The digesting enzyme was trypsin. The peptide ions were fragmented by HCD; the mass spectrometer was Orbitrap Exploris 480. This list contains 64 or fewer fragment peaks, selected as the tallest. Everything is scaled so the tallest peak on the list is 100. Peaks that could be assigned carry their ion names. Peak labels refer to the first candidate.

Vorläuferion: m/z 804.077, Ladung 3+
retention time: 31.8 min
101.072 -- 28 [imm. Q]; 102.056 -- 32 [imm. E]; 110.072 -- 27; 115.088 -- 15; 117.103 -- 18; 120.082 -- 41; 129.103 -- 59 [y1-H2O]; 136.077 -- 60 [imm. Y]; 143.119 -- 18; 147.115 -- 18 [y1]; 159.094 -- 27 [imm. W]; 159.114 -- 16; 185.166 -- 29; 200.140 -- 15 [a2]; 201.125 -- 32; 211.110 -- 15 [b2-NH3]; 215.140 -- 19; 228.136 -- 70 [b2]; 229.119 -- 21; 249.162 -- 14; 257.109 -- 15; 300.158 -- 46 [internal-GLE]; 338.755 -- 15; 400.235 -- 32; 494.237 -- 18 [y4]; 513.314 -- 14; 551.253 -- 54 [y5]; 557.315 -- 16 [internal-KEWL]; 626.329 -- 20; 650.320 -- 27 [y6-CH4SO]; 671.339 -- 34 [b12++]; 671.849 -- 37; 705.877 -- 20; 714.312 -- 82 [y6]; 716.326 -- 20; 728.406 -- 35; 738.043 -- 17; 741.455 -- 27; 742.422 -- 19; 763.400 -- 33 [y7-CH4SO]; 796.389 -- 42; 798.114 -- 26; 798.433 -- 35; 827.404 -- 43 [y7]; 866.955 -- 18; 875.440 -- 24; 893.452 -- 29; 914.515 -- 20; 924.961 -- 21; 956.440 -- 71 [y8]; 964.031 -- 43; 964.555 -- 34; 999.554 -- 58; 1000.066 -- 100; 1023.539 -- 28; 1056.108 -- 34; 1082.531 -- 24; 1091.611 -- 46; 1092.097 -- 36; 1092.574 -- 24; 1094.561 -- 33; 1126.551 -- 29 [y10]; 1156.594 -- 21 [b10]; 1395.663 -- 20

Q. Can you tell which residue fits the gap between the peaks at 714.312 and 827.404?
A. Spacing 113.092 -> leucine or isoleucine (L/I), residue mass 113.084.

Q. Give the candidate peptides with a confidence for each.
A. VQTVKEWLGDQGLEIYGAM[+15.9949]EK (prob. 99%)

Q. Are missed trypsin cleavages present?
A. Cleavage was missed after K5, for a total of 1.

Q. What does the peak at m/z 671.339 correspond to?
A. It is b12++ at m/z 671.339: the first 12 residues (VQTVKEWLGDQG), charge 2+.